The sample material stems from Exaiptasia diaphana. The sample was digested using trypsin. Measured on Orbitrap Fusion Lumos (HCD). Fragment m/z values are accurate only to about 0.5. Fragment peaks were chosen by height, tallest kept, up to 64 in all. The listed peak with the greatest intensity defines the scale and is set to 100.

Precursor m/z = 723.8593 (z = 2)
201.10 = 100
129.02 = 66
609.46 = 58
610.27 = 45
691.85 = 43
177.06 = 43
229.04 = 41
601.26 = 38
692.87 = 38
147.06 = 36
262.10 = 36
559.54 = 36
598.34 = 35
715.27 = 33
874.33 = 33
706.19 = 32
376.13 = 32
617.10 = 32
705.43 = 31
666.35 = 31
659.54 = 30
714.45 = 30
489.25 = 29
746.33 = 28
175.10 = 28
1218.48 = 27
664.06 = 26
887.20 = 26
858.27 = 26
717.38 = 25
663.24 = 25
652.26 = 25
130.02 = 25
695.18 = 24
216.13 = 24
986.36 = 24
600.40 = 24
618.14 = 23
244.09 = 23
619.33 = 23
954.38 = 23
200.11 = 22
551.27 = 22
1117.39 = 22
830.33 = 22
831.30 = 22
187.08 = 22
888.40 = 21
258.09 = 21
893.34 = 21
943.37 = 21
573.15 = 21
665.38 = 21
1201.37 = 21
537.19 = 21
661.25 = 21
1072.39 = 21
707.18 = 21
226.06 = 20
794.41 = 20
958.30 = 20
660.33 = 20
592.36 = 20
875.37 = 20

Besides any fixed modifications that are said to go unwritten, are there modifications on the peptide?
No modifications to list.

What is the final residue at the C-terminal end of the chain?
The residue is lysine (K).

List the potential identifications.
DITNEKEQLNDK
ID confidence: 99%

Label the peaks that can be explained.
ion	m/z
y1+	147.06
y2+	262.10
y3+	376.13
y4+	489.25
y5+	617.10
y6+	746.33
y7+	874.33
y9+	1117.39
y9++	559.54
y10+	1218.48
y11++	666.35
b2+	229.04
b5+	573.15
b7+	830.33
b8+	958.30
y1-H2O+	129.02
y2-H2O+	244.09
a2+	201.10
parent-H2O++	715.27
y7+ 13C	875.37